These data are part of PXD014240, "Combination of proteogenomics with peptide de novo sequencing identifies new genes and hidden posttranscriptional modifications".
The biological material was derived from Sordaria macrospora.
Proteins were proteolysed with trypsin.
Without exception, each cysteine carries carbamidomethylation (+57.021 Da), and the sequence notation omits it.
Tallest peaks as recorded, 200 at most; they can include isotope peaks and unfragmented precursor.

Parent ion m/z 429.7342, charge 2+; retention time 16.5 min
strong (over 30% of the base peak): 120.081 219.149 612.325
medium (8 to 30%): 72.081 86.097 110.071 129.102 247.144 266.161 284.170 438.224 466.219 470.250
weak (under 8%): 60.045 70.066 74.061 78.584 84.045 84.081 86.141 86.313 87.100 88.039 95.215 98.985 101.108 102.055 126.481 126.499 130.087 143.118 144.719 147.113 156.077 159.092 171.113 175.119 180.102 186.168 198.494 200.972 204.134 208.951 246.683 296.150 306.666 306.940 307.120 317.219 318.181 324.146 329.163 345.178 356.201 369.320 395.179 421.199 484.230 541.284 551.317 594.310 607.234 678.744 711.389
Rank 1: FVAAWHK
Confidence: high
PTMs: none; Chemical formula: C43H59N11O8; Calculated mass: 857.4548 Da; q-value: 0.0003; Protein: Catalase-peroxidase (katG, A0A8S8ZXI8); Protein positions: 689-695; Measured neutral mass: 857.454 Da; Order taken from the database: none
Fragment matches: 72.081 -> imm. V, 84.081 -> imm. K-NH3, 101.108 -> imm. K, 110.071 -> imm. H, 120.081 -> imm. F, 129.102 -> y1-H2O, 130.087 -> y1-NH3, 143.118 -> int(VA-CO), 147.113 -> y1, 159.092 -> imm. W, 171.113 -> int(VA), 219.149 -> a2, 247.144 -> b2, 266.161 -> y2-H2O, 284.170 -> y2, 296.150 -> int(WH-CO), 306.666 -> y5^2, 318.181 -> b3, 324.146 -> int(WH), 356.201 -> y6^2, 395.179 -> int(AWH), 466.219 -> int(AAWH), 470.250 -> y3, 541.284 -> y4, 612.325 -> y5, 711.389 -> y6